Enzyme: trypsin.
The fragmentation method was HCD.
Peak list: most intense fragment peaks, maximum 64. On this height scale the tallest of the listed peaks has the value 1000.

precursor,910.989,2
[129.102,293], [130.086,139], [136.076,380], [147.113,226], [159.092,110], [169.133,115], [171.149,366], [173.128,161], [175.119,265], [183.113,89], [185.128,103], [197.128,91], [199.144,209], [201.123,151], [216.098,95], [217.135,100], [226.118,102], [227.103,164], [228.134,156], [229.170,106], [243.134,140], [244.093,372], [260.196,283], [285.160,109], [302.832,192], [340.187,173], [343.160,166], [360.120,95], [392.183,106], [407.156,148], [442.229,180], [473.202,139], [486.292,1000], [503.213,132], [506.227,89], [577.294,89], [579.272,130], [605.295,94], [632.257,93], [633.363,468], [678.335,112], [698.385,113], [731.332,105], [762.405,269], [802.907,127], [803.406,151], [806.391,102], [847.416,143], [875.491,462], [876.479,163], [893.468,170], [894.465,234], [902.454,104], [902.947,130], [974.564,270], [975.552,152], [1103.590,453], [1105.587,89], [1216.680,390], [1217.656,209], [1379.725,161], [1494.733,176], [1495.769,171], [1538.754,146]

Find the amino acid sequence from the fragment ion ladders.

The precursor appears at m/z 910.989 with charge 2+; its neutral mass is 1819.963 Da.

y series, C-terminal end first, starting from the mass of water plus a proton (19.018):
y1 147.113: +128.095 = K
y2 260.196: +113.083 = L/I
y4 486.292: +226.096 = tentatively E + P, order unknown
y5 633.363: +147.071 = F
y6 762.405: +129.042 = E
y7 875.491: +113.086 = L/I
y8 974.564: +99.073 = V
y9 1103.590: +129.026 = E
y10 1216.680: +113.090 = L/I
y11 1379.725: +163.045 = Y
Step from the last y ion to MH+: 441.25 = a gap, not read here

Reading from the N-terminal end, the b series starts at a proton (1.007):
b2 199.144: +198.137 = a gap consistent with V + V
b4 442.229: +243.085 = tentatively D + Q, or E + N, or G + W, order unknown
b5 605.295: +163.066 = Y
b7 847.416: +242.121 = tentatively E + L/I, or K + N, or N + Q, order unknown

Reading, N- to C-terminus: {198.137}{243.085}YLEVLEF{226.096}LK (unresolved stretches are given as masses). I and L are not distinguished.

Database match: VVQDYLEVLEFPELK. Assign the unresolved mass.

The gap of 198.137 is VV, calculated 198.137.
The gap of 243.085 is QD, calculated 243.086.
The gap of 226.096 is PE, calculated 226.095.
The whole peptide comes to 1819.961 Da, against 1819.963 measured.

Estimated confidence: 99%
Ions assigned: {"129.10": "y1-H2O", "130.09": "y1-NH3", "136.08": "imm(Y)", "147.11": "y1", "171.15": "a2", "199.14": "b2", "216.10": "internal QD-CO", "227.10": "internal PE", "228.13": "internal VQ", "243.13": "internal LE", "244.09": "internal QD", "260.20": "y2", "340.19": "internal PEL", "343.16": "internal VQD", "392.18": "internal DYL", "407.16": "internal QDY", "442.23": "b4", "486.29": "y4", "503.21": "internal EFPE", "506.23": "internal VQDY", "577.29": "a5", "605.30": "b5", "633.36": "y5", "762.41": "y6", "802.91": "y13-H2O 2+", "803.41": "y13-NH3 2+", "847.42": "b7", "875.49": "y7", "974.56": "y8", "1103.59": "y9", "1216.68": "y10", "1379.73": "y11"}